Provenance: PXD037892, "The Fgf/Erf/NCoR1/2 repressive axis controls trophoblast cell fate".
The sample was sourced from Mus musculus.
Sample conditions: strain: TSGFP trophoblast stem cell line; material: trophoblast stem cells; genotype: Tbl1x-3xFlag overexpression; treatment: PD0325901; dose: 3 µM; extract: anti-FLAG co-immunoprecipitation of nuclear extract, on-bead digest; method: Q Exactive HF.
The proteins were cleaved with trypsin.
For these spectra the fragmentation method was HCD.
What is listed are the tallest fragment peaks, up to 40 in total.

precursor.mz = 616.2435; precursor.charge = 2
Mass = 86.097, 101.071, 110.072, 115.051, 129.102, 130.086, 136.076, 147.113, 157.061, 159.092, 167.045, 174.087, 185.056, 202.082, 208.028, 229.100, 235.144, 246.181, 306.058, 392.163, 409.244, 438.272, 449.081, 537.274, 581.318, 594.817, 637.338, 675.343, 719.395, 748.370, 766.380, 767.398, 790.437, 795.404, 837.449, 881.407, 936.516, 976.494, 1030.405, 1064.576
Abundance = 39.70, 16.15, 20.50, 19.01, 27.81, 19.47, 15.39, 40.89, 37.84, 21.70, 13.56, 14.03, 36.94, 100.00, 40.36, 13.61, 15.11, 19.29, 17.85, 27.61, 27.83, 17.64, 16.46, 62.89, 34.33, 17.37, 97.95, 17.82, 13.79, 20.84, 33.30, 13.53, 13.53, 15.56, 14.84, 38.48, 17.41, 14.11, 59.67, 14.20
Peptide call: SNC(mmts)DEPMYVK
Confidence: very strong, 99%
PTMs: methylthio (MMTS) blocking on C3
Theoretical neutral mass: 1230.4719 Da
Precursor mass error: +0.4 ppm
Matched intensity: 55%
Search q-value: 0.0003
Organism: Mus musculus
Precursor neutral mass: 1230.472 Da
Cleavage: one end was not made by the enzyme
Peaks accounted for:
129.102	y1-H2O
130.086	y1-NH3
136.076	imm. Y
147.113	y1
174.087	a2
185.056	b2-NH3
202.082	b2
229.100	int PM
246.181	y2
392.163	int PMY
409.244	y3
449.081	b4-NH3
637.338	y5
748.370	y6-H2O
766.380	y6
881.407	y7
1030.405	y8